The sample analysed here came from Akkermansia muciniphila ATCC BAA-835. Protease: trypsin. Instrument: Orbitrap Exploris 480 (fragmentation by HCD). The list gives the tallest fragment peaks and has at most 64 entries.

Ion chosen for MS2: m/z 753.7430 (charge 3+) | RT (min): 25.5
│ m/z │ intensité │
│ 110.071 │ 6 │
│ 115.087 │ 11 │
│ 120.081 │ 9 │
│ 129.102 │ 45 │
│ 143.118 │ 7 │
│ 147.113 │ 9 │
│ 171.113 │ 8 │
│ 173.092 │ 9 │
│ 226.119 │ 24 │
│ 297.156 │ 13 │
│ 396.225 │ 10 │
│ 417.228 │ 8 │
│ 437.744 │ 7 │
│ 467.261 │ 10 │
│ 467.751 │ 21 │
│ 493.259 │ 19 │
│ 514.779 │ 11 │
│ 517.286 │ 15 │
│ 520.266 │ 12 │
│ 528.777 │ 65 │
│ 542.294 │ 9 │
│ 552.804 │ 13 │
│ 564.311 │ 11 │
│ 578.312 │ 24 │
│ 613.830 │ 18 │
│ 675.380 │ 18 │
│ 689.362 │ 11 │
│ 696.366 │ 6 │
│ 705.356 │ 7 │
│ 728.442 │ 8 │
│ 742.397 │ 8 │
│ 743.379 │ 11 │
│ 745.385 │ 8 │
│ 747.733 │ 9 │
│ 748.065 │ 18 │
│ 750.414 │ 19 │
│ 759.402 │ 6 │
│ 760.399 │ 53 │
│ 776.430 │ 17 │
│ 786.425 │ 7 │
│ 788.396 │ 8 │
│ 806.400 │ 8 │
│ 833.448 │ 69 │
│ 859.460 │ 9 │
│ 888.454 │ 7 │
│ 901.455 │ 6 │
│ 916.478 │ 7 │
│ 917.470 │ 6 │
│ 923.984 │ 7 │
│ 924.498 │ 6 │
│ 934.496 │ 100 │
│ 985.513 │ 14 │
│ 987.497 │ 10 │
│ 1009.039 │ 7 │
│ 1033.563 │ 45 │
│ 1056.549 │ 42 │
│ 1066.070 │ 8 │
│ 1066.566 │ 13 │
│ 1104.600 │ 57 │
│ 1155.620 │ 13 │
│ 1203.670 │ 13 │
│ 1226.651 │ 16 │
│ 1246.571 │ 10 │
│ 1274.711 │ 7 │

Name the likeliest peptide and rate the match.
- KNGLEFAPQAVAVTGTGSRLDK - 99%

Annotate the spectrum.
934.496 -> y9, 833.448 -> y8, 528.777 -> b10^2, 1104.600 -> y11, 760.399 -> b7, 1033.563 -> y10, 129.102 -> y1-H2O, 1056.549 -> b10, 578.312 -> b11^2, 226.119 -> b2-NH3, 467.751 -> y9^2, 750.414 -> y15^2, 493.259 -> b9^2, 748.065 -> prec-NH3^3, 675.380 -> y6, 613.830 -> b12^2, 776.430 -> y7, 1226.651 -> b12, 517.286 -> y10^2, 985.513 -> b9, 297.156 -> int(APQ), 1066.566 -> y21^2 13C, 1155.620 -> b11, 552.804 -> y11^2, 1203.670 -> y12, 520.266 -> b10-NH3^2, 743.379 -> b7-NH3, 689.362 -> b6, 467.261 -> int(PQAVA), 396.225 -> b4-NH3, 147.113 -> y1, 747.733 -> prec-H2O^3, 859.460 -> y17^2, 542.294 -> b5, 120.081 -> F immonium, 1066.070 -> y21^2, 417.228 -> y8^2, 171.113 -> int(GL), 742.397 -> b15^2, 1009.039 -> y20^2, 143.118 -> int(GL-CO), 916.478 -> y9-H2O, 1274.711 -> y13, 923.984 -> y18^2, 917.470 -> y9-NH3, 759.402 -> y7-NH3

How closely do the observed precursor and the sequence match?
The error is +2.3 ppm relative to the theoretical m/z of 753.7412.

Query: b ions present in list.
b5, b6, b7, b9, b10, b11, b12 and b15.